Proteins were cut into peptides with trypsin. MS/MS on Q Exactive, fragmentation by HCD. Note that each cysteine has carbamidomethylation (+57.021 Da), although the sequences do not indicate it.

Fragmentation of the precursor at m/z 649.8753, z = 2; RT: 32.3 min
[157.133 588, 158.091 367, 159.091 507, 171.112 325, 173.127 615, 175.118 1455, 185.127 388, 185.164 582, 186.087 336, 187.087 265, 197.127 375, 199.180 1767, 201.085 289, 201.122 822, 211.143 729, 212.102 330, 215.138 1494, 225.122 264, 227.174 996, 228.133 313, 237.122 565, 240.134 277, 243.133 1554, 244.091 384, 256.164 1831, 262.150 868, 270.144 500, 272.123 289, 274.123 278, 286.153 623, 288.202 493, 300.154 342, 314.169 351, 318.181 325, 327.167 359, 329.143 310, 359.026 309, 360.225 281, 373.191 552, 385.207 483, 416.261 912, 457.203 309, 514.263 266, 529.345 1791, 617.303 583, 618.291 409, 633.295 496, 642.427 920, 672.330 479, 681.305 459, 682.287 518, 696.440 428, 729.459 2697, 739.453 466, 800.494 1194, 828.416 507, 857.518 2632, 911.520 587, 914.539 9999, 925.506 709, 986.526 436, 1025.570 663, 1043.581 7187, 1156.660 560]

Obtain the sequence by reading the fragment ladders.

The precursor ion (m/z 649.8753, charge 2+) has a neutral mass of 1297.736 Da.

y series, read from the C-terminus, starting from water plus a proton (19.018):
y1 175.118: +156.100 = R
y2 288.202: +113.084 = L/I
y3 416.261: +128.059 = Q
y4 529.345: +113.084 = L/I
y5 642.427: +113.082 = L/I
y6 729.459: +87.032 = S
y7 800.494: +71.035 = A
y8 857.518: +57.024 = G
y9 914.539: +57.021 = G
y10 1043.581: +129.042 = E
y11 1156.660: +113.079 = L/I
Delta (MH+ - last y): 142.08 = tentatively A + A

Starting from a proton (1.007), the b series reads from the N-terminus:
b ion 256.164: +255.157 = possibly R + V (order not shown)
b ion 385.207: +129.043 = E

Reading, N- to C-terminus: <142.08>LEGGASLLQLR (unresolved stretches are given as masses). Each L may be isoleucine.

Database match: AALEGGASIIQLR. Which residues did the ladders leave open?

142.08 = AA (calculated 142.074)
The whole peptide comes to 1297.735 Da, against 1297.736 measured.

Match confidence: very strong
Assignments: internal AL-CO at 157.133; y1-NH3 at 158.091; internal SI-CO at 173.127; y1 at 175.118; internal AL at 185.127; internal GGA at 186.087; internal II-CO at 199.180; internal SI at 201.122; internal LE-CO at 215.138; internal LE-H2O at 225.122; internal II at 227.174; internal LE at 243.133; internal EGG at 244.091; b3 at 256.164; y2 at 288.202; internal LEG at 300.154; internal ALE at 314.169; b4 at 385.207; y3 at 416.261; y4 at 529.345; y5 at 642.427; y6 at 729.459; y7 at 800.494; y8 at 857.518; y9 at 914.539; y10-H2O at 1025.570; y10 at 1043.581; y11 at 1156.660